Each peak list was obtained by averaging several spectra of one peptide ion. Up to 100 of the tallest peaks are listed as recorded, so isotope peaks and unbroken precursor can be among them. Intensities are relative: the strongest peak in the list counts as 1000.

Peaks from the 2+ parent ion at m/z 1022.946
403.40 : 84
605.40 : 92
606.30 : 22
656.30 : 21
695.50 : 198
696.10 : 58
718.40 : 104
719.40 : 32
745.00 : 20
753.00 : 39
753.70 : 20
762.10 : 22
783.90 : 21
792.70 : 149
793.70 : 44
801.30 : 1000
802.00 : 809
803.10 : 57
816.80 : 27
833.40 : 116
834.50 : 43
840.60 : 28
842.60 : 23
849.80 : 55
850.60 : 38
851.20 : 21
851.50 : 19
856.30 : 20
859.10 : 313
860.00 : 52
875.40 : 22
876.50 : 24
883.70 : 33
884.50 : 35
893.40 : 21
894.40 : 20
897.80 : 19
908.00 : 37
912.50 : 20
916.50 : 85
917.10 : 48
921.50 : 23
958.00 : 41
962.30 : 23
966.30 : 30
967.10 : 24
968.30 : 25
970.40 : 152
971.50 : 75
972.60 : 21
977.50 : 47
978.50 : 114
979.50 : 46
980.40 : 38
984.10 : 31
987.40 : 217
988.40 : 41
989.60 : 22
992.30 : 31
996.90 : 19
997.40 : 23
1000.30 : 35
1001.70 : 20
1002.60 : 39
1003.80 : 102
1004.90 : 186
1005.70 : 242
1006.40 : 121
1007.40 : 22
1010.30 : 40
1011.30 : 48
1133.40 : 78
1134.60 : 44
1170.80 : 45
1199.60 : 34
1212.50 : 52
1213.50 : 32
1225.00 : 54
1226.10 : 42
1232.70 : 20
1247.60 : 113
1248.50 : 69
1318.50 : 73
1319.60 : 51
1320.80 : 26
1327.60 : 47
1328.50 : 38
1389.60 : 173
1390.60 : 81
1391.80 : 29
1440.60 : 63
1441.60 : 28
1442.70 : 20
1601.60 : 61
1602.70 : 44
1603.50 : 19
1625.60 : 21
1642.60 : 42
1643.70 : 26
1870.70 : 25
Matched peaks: 403.40 (y3 +VER), 605.40 (y5 +SD), 718.40 (y6 +I), 833.40 (y7 +D), 970.40 (y8 +H), 1247.60 (y10 +NY), 1389.60 (y12 +AA), 695.50 (y12++), 801.30 (y14++ +PD), 859.10 (y15++ +D), 916.50 (y16++ +D), 656.30 (b6), 912.50 (b9 +AAN), 1212.50 (b11 +YH), 1327.60 (b12 +D), 1440.60 (b13 +I), 1642.60 (b15 +SD), 1870.70 (b17 +VE), 894.40 (b9-H2O), 1625.60 (b15-NH3), 606.30 (y5 13C), 719.40 (y6 13C), 834.50 (y7 13C), 971.50 (y8 13C), 1213.50 (b11 13C), 1248.50 (y10 13C), 1328.50 (b12 13C), 1390.60 (y12 13C), 1441.60 (b13 13C), 1643.70 (b15 13C)
Assignment: NVDDPDAANYHDISDVER (high)
Monoisotopic mass: 2043.8770 Da

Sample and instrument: Species of origin: Rattus norvegicus. Fragment ions were generated by CID. Fragments were measured at unit resolution, so match them within 0.5 m/z.